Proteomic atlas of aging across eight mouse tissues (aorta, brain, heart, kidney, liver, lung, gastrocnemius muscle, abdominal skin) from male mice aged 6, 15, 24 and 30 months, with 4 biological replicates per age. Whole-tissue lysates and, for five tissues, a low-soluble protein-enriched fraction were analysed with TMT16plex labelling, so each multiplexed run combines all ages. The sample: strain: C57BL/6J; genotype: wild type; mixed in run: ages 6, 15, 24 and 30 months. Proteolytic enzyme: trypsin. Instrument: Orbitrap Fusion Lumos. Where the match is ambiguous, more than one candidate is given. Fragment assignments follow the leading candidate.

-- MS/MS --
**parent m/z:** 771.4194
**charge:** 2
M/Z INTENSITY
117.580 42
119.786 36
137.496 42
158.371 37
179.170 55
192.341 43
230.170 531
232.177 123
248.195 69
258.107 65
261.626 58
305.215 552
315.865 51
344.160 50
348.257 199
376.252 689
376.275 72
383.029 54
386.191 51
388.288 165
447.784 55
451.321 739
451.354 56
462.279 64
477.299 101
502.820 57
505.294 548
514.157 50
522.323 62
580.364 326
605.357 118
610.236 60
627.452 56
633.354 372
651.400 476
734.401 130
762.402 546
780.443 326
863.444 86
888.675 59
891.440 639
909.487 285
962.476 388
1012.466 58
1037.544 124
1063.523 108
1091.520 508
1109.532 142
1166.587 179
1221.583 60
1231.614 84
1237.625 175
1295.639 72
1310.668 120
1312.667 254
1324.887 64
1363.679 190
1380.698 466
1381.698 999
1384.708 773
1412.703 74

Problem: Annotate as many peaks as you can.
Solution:
451.32 y1
376.25 b1
891.44 b5
305.22 tag ion
505.29 b2
762.40 b4
1091.52 b7
651.40 y3
962.48 b6
633.35 b3
780.44 y4
580.36 y2
909.49 y5
348.26 a1
1166.59 y7
734.40 a4
1037.54 y6
605.36 a3
1063.52 a7
477.30 a2
863.44 a5
258.11 int. EQ

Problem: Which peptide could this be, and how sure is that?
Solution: [+304.2071]-AEQEEAEK[+304.2071]
Posterior probability: 0.99
Other contenders: none close

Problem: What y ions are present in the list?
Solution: y1, y2, y3, y4, y5, y6 and y7.

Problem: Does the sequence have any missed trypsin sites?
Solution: No missed cleavages.

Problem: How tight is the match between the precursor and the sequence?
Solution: A theoretical m/z of 771.4188 puts the error at +0.8 ppm.

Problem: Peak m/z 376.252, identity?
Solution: It is b1 at m/z 376.252: the first residue (A), charge 1+.